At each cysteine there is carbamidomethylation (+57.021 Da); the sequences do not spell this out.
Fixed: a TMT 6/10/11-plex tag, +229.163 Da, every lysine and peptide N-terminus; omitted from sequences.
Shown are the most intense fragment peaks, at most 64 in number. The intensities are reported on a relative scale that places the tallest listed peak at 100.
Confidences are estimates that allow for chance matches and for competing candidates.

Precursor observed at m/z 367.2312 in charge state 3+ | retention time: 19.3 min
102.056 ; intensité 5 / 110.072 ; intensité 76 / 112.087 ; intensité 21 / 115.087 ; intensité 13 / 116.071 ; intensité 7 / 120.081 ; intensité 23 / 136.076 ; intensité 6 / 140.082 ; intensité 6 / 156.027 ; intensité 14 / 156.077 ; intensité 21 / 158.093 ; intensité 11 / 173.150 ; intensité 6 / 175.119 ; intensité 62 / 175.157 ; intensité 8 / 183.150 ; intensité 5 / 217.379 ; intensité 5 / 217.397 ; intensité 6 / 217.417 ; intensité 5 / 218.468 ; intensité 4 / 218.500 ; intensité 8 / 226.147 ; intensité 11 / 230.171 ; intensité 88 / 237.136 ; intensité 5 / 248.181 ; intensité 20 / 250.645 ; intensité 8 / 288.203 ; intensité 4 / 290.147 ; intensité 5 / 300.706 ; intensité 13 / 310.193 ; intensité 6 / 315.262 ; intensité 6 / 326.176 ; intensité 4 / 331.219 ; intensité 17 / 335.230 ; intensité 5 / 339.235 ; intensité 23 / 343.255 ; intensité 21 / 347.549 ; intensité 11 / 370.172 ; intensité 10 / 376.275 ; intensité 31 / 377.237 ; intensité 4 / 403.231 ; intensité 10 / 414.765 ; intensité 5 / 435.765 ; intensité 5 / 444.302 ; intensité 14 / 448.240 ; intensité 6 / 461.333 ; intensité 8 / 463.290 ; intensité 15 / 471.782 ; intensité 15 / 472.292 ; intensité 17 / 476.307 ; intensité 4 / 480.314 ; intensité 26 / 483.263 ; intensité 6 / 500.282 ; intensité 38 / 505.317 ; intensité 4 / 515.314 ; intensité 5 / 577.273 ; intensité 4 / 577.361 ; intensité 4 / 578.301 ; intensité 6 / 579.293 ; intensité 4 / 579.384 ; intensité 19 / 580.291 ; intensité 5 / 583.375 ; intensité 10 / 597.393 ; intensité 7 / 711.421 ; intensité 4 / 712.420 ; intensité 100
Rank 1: TLRPLDR
How sure: 99%
Mods: only the fixed ones; Chemical formula: C45[13C]4H87N14[15N]O13; Protein: Protocadherin-16 (Dchs1, D4ACX8); Species: Rattus norvegicus; Neutral mass: 1098.672 Da
Peak annotations: 112.087: imm. R-NH3 | 158.093: y1-NH3 | 175.119: y1 | 230.171: intact tag | 250.645: y4++ | 290.147: y2 | 300.706: b3++ | 331.219: b1 | 403.231: y3 | 444.302: b2 | 463.290: b6++ | 483.263: y4-NH3 | 500.282: y4 | 583.375: b3-NH3

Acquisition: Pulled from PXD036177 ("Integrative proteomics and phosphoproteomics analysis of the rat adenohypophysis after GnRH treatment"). Origin (species): Rattus norvegicus. Experimental condition: material: adenohypophysis; multiplexed conditions: negative control and GnRH (gonadorelin) treated. Digestion of the proteins employed trypsin. Instrument: Q Exactive HF, HCD.